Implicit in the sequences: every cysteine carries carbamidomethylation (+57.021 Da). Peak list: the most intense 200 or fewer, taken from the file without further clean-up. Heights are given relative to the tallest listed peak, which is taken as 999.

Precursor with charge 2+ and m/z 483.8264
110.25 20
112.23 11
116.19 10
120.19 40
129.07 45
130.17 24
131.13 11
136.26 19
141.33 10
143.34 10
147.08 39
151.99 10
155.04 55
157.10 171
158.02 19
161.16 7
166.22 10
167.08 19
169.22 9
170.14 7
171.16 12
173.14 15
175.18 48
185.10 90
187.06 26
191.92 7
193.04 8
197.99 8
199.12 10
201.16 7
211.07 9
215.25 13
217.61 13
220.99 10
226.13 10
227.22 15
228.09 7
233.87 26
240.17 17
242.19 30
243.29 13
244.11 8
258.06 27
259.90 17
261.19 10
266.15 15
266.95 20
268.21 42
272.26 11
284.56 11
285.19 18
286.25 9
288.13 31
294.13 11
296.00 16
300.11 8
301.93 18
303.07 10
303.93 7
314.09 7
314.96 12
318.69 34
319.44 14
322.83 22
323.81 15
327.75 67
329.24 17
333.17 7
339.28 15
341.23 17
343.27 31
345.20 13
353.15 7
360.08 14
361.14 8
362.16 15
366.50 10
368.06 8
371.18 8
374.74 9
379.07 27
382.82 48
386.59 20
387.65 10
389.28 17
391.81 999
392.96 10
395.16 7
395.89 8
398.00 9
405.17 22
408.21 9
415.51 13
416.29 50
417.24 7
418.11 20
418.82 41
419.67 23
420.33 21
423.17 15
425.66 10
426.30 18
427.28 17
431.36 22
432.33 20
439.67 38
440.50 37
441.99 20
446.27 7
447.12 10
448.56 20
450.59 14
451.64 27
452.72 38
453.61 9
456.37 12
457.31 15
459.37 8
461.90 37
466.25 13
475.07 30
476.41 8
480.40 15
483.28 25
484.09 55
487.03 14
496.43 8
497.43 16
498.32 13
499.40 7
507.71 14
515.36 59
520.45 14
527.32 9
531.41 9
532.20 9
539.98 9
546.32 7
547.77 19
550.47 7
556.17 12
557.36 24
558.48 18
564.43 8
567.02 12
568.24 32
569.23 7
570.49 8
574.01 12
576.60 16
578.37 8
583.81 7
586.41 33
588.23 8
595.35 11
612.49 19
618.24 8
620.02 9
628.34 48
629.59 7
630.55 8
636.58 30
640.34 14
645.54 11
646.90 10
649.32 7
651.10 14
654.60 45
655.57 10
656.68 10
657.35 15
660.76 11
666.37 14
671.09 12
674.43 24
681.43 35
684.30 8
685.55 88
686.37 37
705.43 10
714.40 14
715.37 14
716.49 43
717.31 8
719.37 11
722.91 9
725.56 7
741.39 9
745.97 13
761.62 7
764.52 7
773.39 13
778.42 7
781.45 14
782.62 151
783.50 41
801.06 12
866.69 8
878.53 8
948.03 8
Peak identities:
* 129.07 = y1-H2O
* 147.08 = y1
* 157.10 = a2
* 185.10 = b2
* 391.81 = y7++
* 416.29 = y3
* 417.24 = y3 isotope
* 515.36 = y4
* 628.34 = y5
* 685.55 = y6
* 686.37 = y6 isotope
* 782.62 = y7
* 783.50 = y7 isotope
Possible identities: {"AIPGLVLRK": "99%"}
Theoretical neutral mass: 965.6386 Da
Error: -0.4 ppm
Bonds covered: 6 of 8
Neutral mass: 965.638 Da

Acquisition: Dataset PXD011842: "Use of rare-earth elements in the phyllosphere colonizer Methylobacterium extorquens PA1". This one is from Methylorubrum extorquens PA1. Recorded for this sample: strain: PA1; material: bacterial cells. Enzymatic digestion was performed using trypsin. Recorded with HCD fragmentation (instrument: Orbitrap Fusion). Fragment masses are of low resolution, good to about 0.5 m/z.